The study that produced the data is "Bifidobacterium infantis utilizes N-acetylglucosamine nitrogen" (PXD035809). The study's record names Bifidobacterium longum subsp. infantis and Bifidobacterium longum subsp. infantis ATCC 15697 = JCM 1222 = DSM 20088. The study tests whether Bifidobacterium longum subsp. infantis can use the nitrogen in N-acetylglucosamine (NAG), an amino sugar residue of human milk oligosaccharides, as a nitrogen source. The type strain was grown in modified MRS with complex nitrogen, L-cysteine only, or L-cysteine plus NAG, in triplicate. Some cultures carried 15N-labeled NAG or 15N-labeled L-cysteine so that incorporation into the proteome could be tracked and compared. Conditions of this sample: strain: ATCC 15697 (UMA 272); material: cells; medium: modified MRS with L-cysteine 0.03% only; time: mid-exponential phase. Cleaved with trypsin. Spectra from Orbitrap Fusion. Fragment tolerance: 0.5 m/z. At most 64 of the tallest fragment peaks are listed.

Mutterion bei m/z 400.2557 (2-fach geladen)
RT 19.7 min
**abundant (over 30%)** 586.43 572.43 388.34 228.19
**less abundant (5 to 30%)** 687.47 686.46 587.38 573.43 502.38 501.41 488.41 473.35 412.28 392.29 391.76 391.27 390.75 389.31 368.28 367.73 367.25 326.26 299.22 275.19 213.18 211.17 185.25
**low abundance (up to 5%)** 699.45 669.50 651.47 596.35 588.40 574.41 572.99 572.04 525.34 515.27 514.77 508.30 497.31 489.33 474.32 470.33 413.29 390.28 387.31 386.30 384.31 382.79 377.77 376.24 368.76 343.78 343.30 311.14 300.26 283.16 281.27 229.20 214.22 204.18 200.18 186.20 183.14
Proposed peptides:
1) INAIIAGK, probability 99%
Mods: none
Calculated mass: 798.4963 Da
Error: +0.6 ppm
Explained intensity: 52%
Bonds covered: 6 of 7
Protein match: Fructose-6-phosphate phosphoketolase (Blon_1722, B7GSW8)
Measured neutral mass: 798.497 Da
Ion assignments: a2 = 200.18 | y2 = 204.18 | b2-NH3 = 211.17 | b2 = 228.19 | y3 = 275.19 | b3-H2O = 281.27 | b3 = 299.22 | y7(2+) = 343.78 | a4 = 384.31 | y4 = 388.34 | y4 M+1 = 389.31 | parent-H2O(2+) = 391.27 | b4 = 412.28 | b4 M+1 = 413.29 | y5 = 501.41 | y5 M+1 = 502.38 | b5-NH3 = 508.30 | b5 = 525.34 | y6 = 572.43 | b6 = 596.35 | y7-NH3 = 669.50 | y7 = 686.46 | y7 M+1 = 687.47